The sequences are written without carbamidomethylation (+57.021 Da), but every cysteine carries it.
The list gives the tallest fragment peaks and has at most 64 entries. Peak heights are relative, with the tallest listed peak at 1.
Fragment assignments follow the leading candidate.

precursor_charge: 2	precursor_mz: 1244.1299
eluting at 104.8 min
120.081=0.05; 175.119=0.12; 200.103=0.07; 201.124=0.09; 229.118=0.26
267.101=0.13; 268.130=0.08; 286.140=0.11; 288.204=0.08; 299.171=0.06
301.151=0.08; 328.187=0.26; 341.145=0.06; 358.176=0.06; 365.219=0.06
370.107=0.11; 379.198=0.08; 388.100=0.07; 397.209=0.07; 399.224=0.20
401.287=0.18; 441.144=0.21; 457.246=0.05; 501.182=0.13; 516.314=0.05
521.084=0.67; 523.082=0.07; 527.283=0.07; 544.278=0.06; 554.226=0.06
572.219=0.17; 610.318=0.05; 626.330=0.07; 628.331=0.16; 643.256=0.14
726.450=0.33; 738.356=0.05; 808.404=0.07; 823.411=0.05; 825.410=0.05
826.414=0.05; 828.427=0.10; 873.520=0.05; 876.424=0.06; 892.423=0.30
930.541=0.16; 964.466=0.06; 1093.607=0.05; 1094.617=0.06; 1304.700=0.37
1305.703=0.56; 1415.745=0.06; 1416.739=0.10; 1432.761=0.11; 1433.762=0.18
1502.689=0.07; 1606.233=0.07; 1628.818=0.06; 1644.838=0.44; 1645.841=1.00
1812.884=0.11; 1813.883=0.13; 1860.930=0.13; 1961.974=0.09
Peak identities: 175.119 = y1 +R, 288.204 = y2 +L, 401.287 = y3 +L, 516.314 = y4 +D, 726.450 = y6 +PL, 873.520 = y7 +F, 930.541 = y8 +G, 1093.607 = y9 +Y, 1304.700 = y11 +PN, 1432.761 = y12 +Q, 1644.838 = y14 +PD, 229.118 = b2 +DL, 328.187 = b3 +V, 399.224 = b4 +A, 527.283 = b5 +Q, 628.331 = b6 +T, 1415.745 = y12-NH3, 610.318 = b6-H2O, 825.410 = b8-H2O, 201.124 = a2, 299.171 = int. VAQ, 301.151 = int. AQT, 341.145 = int. QPD, 120.081 = Imm-F, 826.414 = b8-H2O M+1, 1094.617 = y9 M+1, 1305.703 = y11 M+1, 1416.739 = y12-NH3 M+1, 1433.762 = y12 M+1
Assignment: DLVAQTSQPDQPNYGFPLDLLR, probability 99%
Mods: none | Elemental formula: C111H171N29O36 | Error: +0.4 ppm | Cleavages seen: 16 of 21 | Measured neutral mass: 2486.245 Da | Residues the ladder does not order: D1-L2, S7-Q8, P9-D10, P12-N13, P17-L18

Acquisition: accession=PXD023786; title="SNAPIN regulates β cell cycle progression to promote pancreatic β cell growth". Species sampled: Mus musculus. The study asks how SNAPIN promotes pancreatic beta cell growth. Flag-tagged SNAPIN or an empty vector was expressed in mouse Min6 beta cells and immunoprecipitated with Flag beads in triplicate, and the bound proteins were identified by LC-MS/MS to find SNAPIN-interacting proteins. Proteins were subjected to digestion with trypsin. MS2 spectra: HCD, acquired on Orbitrap Fusion Lumos.